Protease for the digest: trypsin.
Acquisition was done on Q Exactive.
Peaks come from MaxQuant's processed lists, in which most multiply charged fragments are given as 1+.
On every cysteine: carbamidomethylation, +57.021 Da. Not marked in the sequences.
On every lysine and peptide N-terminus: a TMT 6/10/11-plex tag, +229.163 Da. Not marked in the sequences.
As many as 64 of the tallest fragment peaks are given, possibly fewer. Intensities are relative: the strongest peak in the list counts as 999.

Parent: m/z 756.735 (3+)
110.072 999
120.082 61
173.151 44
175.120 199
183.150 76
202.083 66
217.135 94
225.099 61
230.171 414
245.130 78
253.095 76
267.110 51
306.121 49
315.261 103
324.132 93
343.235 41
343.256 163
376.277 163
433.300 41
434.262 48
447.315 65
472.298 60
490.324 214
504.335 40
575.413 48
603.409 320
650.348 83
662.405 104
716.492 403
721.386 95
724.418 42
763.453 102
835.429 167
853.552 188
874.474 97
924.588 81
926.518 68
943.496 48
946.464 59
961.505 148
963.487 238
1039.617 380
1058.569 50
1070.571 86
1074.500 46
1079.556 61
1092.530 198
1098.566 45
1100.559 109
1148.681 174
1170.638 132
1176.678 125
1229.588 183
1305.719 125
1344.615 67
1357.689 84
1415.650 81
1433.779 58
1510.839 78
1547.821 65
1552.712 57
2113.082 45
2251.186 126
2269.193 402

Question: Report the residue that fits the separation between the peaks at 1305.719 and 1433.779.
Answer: The distance between the peaks is 128.060, which fits the residue mass of glutamine (Q), 128.059.

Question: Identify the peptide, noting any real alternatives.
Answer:
- IFILHADHEQNASTSTVR - very high

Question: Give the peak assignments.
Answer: imm(H) 110.07, intact tag 230.17, b4 716.49, b7 1039.62, b3 603.41, y9 963.49, b2 490.32, y1 175.12, y10 1092.53, b5 853.55, y11 1229.59, a8 1148.68, y8 835.43, b1 343.26, b9 1305.72, b8 1176.68, a1 315.26, y7 721.39, internal-HAD 324.13, y6 650.35, b6 924.59, y13 1415.65, internal-DH 253.10, y12 1344.62, b11 1547.82, imm(F) 120.08, internal-DH-CO 225.10, y9-NH3 946.46, b10 1433.78, y14 1552.71, internal-HE 267.11, a3 575.41